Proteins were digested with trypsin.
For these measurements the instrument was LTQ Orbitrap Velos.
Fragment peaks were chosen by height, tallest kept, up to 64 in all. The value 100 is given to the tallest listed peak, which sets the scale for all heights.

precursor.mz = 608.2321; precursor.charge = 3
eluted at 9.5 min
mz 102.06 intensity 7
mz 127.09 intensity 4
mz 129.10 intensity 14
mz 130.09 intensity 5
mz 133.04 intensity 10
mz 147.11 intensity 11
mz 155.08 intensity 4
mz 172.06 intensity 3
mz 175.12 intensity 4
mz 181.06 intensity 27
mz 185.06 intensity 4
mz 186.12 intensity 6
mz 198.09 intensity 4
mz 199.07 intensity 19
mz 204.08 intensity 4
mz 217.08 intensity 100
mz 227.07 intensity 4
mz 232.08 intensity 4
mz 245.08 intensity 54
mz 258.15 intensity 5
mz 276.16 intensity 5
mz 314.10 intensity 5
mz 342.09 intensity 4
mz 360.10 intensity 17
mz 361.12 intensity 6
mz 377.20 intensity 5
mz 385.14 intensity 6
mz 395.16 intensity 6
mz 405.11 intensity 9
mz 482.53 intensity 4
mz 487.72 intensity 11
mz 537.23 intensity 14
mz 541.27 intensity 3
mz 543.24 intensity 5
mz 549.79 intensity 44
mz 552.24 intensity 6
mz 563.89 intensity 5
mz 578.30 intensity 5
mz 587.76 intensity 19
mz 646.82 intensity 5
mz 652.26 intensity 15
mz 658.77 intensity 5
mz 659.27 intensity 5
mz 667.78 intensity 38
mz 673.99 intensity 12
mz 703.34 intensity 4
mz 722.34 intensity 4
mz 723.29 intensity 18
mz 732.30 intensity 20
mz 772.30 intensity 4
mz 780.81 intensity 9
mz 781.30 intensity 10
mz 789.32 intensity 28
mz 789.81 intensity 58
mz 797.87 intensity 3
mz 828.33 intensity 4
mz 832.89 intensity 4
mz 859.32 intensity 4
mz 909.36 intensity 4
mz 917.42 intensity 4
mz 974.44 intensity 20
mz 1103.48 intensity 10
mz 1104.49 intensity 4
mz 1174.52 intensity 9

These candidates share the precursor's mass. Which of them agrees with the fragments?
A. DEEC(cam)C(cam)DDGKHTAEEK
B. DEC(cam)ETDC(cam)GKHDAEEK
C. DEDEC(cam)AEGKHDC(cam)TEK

Selected: C, DEDEC(cam)AEGKHDC(cam)TEK.

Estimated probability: 99%
Peak annotations:
102.06 immonium E
129.10 y1-H2O
130.09 y1-NH3
133.04 immonium C(cam)
147.11 y1
186.12 internal GK
204.08 internal C(cam)A-CO
217.08 a2
227.07 b2-H2O
232.08 internal C(cam)A
245.08 b2
258.15 y2-H2O
276.16 y2
342.09 b3-H2O
360.10 b3
361.12 internal EC(cam)A
377.20 y3
395.16 y6²⁺
405.11 internal DEC(cam)
487.72 y8²⁺
537.23 y4
543.24 y9-H2O²⁺
552.24 y9²⁺
587.76 y10²⁺
652.26 y5
658.77 y11-H2O²⁺
659.27 y11-NH3²⁺
667.78 y11²⁺
723.29 y12-H2O²⁺
732.30 y12²⁺
780.81 y13-H2O²⁺
781.30 y13-NH3²⁺
789.32 y6
789.81 y13²⁺
917.42 y7
974.44 y8
1103.48 y9
1174.52 y10